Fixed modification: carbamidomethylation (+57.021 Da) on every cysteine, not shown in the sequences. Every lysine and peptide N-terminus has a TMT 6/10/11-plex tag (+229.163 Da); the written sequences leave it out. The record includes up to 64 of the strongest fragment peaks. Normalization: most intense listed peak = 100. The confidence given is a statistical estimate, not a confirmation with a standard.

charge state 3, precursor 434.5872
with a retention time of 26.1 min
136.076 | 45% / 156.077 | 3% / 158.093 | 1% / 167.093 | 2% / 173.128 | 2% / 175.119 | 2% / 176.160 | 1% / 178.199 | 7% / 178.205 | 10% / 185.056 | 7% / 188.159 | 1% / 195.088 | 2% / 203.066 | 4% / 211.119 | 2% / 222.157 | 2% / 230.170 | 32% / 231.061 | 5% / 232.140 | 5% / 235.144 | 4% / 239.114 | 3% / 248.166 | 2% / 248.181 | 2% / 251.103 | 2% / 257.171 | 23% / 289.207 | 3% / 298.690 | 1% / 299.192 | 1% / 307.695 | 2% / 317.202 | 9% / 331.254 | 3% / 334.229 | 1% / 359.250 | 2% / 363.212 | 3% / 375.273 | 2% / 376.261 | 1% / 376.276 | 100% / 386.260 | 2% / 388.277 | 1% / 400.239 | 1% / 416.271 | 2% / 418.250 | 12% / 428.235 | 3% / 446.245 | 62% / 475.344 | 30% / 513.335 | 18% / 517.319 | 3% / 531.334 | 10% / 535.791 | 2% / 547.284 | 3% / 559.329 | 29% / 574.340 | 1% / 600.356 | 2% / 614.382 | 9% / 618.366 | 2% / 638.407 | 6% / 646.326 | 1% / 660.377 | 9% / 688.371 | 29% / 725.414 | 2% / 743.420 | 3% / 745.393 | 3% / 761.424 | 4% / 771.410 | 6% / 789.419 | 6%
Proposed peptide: SEIETHK
Match probability: 0.99
Theoretical neutral mass: 1300.7393 Da | Matched intensity: 68% | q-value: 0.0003 | Measured neutral mass: 1300.740 Da
Peak labels:
136.076 | 45% (unassigned) / 156.077 | 3% (unassigned) / 158.093 | 1% (unassigned) / 167.093 | 2% (unassigned) / 173.128 | 2% (unassigned) / 175.119 | 2% (unassigned) / 176.160 | 1% (unassigned) / 178.199 | 7% (unassigned) / 178.205 | 10% (unassigned) / 185.056 | 7% (unassigned) / 188.159 | 1% (unassigned) / 195.088 | 2% (unassigned) / 203.066 | 4% (unassigned) / 211.119 | 2% (internal TH-CO) / 222.157 | 2% (unassigned) / 230.170 | 32% (whole tag) / 231.061 | 5% (unassigned) / 232.140 | 5% (unassigned) / 235.144 | 4% (unassigned) / 239.114 | 3% (internal TH) / 248.166 | 2% (unassigned) / 248.181 | 2% (unassigned) / 251.103 | 2% (unassigned) / 257.171 | 23% (y2²⁺) / 289.207 | 3% (a1) / 298.690 | 1% (y3-H2O²⁺) / 299.192 | 1% (unassigned) / 307.695 | 2% (y3²⁺) / 317.202 | 9% (b1) / 331.254 | 3% (unassigned) / 334.229 | 1% (unassigned) / 359.250 | 2% (y1-NH3) / 363.212 | 3% (y4-H2O²⁺) / 375.273 | 2% (unassigned) / 376.261 | 1% (unassigned) / 376.276 | 100% (y1) / 386.260 | 2% (unassigned) / 388.277 | 1% (unassigned) / 400.239 | 1% (unassigned) / 416.271 | 2% (unassigned) / 418.250 | 12% (a2) / 428.235 | 3% (b2-H2O) / 446.245 | 62% (b2) / 475.344 | 30% (unassigned) / 513.335 | 18% (y2) / 517.319 | 3% (unassigned) / 531.334 | 10% (a3) / 535.791 | 2% (unassigned) / 547.284 | 3% (unassigned) / 559.329 | 29% (b3) / 574.340 | 1% (unassigned) / 600.356 | 2% (unassigned) / 614.382 | 9% (y3) / 618.366 | 2% (unassigned) / 638.407 | 6% (unassigned) / 646.326 | 1% (unassigned) / 660.377 | 9% (a4) / 688.371 | 29% (b4) / 725.414 | 2% (y4-H2O) / 743.420 | 3% (y4) / 745.393 | 3% (unassigned) / 761.424 | 4% (a5) / 771.410 | 6% (b5-H2O) / 789.419 | 6% (b5)

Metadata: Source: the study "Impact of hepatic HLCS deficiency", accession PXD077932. The sample originates from Mus musculus. The sample: run type: fraction series; material: liver; genotype: Hlcs floxed; time: 24 h fasted; tmt mix: eGFP-injected control and iCre-injected Hlcs liver knockout; fraction: 18. Proteins were cut into peptides with trypsin. Spectra from Orbitrap Fusion Lumos, fragmentation method HCD.